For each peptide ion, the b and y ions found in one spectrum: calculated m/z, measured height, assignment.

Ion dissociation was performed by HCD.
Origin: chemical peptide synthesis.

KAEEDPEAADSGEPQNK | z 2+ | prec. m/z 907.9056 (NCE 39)
147.1128 6 y1
200.1394 9 b2
261.1557 51 y2
329.1819 10 b3
389.2143 7 y3
435.6956 2 b8^2
458.2245 10 b4
486.2671 100 y4
573.2515 37 b5
573.2571 37 y11^2
615.3097 2 y5
621.7835 1 y12^2
670.3043 1 b6
672.3311 6 y6
759.3632 13 y7
799.3469 7 b7
870.3840 7 b8
874.3901 6 y8
941.4211 4 b9
945.4272 6 y9
1016.4644 5 y10
1056.4480 5 b10
1143.4800 1 b11
1145.5070 1 y11
1200.5015 3 b12
1242.5597 12 y12
1329.5441 6 b13
1357.5867 1 y13

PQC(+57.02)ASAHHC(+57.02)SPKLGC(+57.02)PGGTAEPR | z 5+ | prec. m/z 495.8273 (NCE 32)
136.5895 3 y2^2
175.1190 14 y1
226.1186 21 b2
236.6293 2 y4^2
272.1717 100 y2
287.1532 3 y5^2
376.6609 2 b7^2
386.1493 4 b3
392.7010 4 y8^2
401.2143 18 y3
445.1903 5 b8^2
457.1864 3 b4
472.2514 40 y4
492.2274 6 b13^3
501.2271 3 y10^2
511.2346 5 b14^3
525.2056 5 b9^2
564.5782 37 b15^3
568.7217 10 b10^2
573.2991 15 y5
615.2555 2 b6
615.9362 3 b17^3
630.3206 26 y6
634.9434 6 b18^3
670.3430 7 y13^2
681.2955 7 b12^2
687.3420 9 y7
752.3145 8 b7

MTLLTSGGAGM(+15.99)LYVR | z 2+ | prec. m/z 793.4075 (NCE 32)
175.1190 14 y1
233.0954 33 b2
274.1874 9 y2
346.1795 50 b3
437.2507 12 y3
459.2636 9 b4
470.2395 3 y9^2
513.7555 3 y10^2
550.3348 9 y4
560.3112 8 b5
564.2793 3 y11^2
620.8214 3 y12^2
697.3702 5 y5
754.3916 22 y6
825.4287 10 y7
882.4502 23 y8
939.4717 52 y9
1026.5037 74 y10
1127.5514 100 y11
1240.6354 26 y12
1353.7195 6 y13

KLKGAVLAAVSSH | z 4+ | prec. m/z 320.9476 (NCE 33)
143.1058 1 b4^3
156.0768 100 y1
165.5740 1 y3^2
214.1550 1 b4^2
215.1082 1 y4^2
242.1863 2 b2
243.1088 16 y2
249.6736 1 b5^2
299.2078 2 b6^2
330.1408 32 y3
347.2014 1 y11^3
355.7498 1 b7^2
370.2813 1 b3
391.2683 1 b8^2
429.2092 6 y4
498.3398 4 b5
500.2463 1 y5
520.2984 1 y11^2
571.2834 1 y6
597.4083 6 b6
710.4923 3 b7
781.5294 4 b8

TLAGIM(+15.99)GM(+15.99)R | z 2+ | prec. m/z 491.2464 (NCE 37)
175.1190 37 y1
215.1390 100 b2
263.6093 6 y4^2
286.1761 7 b3
320.1513 8 y5^2
343.1976 6 b4
348.6620 4 y6^2
379.1758 29 y3
384.1806 6 y7^2
526.2112 48 y4
696.3168 31 y6
767.3539 49 y7

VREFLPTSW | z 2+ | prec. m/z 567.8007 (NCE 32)
205.0972 53 y1
256.1768 2 b2
292.1292 56 y2
323.1896 1 b5^2
371.7159 3 b6^2
385.2194 3 b3
393.1768 2 y3
422.2398 1 b7^2
490.2296 23 y4
532.2878 15 b4
603.3137 1 y5
645.3719 100 b5
742.4246 2 b6
843.4723 36 b7
930.5043 35 b8
1035.5258 1 y8

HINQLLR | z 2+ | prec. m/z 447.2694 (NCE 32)
175.1190 21 y1
247.1295 1 b4^2
251.1503 33 b2
288.2030 4 y2
303.6715 1 b5^2
322.1979 1 y5^2
360.2136 1 b6^2
365.1932 1 b3
378.7400 1 y6^2
401.2871 4 y3
493.2518 5 b4
529.3456 7 y4
606.3358 4 b5
643.3886 100 y5
719.4199 1 b6
756.4727 53 y6

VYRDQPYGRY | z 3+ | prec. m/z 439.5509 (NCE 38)
182.0812 36 y1
263.1390 4 b2
267.6372 4 b4^2
328.1635 10 y5^2
338.1823 15 y2
395.2037 93 y3
419.2401 7 b3
527.7569 100 y8^2
534.2671 40 b4
558.2671 81 y4
609.2885 62 y9^2
655.3198 71 y5
662.3256 46 b5
783.3784 16 y6
898.4053 11 y7

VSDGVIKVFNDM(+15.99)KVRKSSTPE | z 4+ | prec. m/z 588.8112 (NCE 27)
148.0604 8 y1
187.1077 11 b2
245.1132 14 y2
302.1347 1 b3
346.1609 1 y3
359.1561 3 b4
458.2245 1 b5
518.9242 1 y13^3
530.2953 1 b10^2
551.9470 1 y14^3
571.3086 2 b6
589.8135 3 y10^2
594.6453 2 y15^3
632.3400 5 y16^3
647.3270 2 y11^2
665.3629 4 y17^3
684.3700 14 y18^3
703.3771 6 b19^3
704.3484 3 y12^2
722.7123 61 y19^3
735.7280 1 b20^3
751.7230 100 y20^3
777.8827 4 y13^2
827.4169 4 y14^2
891.4644 4 y15^2
948.0064 2 y16^2